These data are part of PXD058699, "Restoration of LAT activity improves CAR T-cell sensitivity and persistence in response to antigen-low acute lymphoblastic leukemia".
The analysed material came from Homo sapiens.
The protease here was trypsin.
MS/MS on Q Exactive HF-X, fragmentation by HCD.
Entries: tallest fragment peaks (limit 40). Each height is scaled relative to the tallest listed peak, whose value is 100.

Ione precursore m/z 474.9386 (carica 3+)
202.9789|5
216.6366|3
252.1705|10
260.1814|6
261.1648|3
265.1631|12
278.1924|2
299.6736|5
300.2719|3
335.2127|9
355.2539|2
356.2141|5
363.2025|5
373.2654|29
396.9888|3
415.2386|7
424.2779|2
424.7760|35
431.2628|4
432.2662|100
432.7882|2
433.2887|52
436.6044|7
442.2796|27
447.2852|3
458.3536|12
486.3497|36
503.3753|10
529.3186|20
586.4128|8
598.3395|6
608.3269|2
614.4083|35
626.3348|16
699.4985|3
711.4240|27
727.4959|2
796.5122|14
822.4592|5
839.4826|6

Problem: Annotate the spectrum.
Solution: 278.1924: y2 +PR(+6), 335.2127: y3 +G, 432.2662: y4 +P, 216.6366: y4^2, 529.3186: y5 +P, 265.1631: y5^2, 260.1814: b2 +R(+6)P, 373.2654: b3 +I, 486.3497: b4 +L, 614.4083: b5 +Q, 727.4959: b6 +L, 261.1648: y2-NH3, 415.2386: y4-NH3, 598.3395: y6-H3PO4, 299.6736: y6-H3PO4^2, 711.4240: y7-H3PO4, 356.2141: y7-H3PO4^2, 839.4826: y8-H3PO4, 355.2539: b3-H2O, 796.5122: b7-H3PO4, 447.2852: b8-H3PO4^2, 458.3536: a4, 586.4128: a5, 699.4985: a6, 442.2796: p-H3PO4^3

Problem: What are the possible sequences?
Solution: R(+6)PILQLS(ph)PPGPR(+6)
Estimated confidence: high, 99%

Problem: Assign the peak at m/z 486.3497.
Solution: The ion observed at m/z 486.3497 is b4. It represents the first 4 residues (RPIL), charge 1+.

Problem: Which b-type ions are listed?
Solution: b2, b3, b4, b5 and b6.

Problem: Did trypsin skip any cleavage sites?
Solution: Zero missed sites.